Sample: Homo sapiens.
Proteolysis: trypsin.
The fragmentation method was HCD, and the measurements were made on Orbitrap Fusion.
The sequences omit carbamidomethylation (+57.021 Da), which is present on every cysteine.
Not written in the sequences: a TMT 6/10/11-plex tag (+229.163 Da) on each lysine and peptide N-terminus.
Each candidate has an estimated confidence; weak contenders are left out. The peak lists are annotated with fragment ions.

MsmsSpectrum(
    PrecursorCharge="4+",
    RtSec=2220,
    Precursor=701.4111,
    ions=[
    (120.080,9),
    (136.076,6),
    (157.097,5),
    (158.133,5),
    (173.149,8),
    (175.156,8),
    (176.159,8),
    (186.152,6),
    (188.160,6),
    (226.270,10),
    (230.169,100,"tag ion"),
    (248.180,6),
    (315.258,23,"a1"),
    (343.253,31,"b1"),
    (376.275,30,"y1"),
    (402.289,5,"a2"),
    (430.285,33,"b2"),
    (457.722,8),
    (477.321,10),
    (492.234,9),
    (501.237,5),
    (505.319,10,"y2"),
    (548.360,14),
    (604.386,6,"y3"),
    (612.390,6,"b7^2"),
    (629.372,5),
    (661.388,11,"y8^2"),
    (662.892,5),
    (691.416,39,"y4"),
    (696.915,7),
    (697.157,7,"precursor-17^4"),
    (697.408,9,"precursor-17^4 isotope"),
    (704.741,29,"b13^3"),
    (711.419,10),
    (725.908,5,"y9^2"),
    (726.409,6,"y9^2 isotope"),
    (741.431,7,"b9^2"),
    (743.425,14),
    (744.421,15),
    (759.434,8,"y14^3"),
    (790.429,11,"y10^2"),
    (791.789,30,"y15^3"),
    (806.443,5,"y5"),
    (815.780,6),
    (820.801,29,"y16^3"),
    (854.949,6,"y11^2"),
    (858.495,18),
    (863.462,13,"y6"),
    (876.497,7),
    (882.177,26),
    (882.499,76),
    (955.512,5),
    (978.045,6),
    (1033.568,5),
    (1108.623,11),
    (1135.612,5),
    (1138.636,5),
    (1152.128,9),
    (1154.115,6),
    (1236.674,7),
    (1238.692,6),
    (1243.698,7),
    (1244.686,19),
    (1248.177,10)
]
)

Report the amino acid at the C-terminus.
K, lysine.

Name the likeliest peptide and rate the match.
ISPPIKEEETKGDSVEK
Confidence: high, 99%

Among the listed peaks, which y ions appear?
y1, y2, y3, y4, y5, y6, y8, y9, y10, y11, y14, y15 and y16.

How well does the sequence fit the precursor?
Calculated m/z: 701.4122; error: -1.6 ppm.

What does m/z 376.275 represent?
The peak at m/z 376.275 comes from y1, that is, the last residue (K), charge 1+.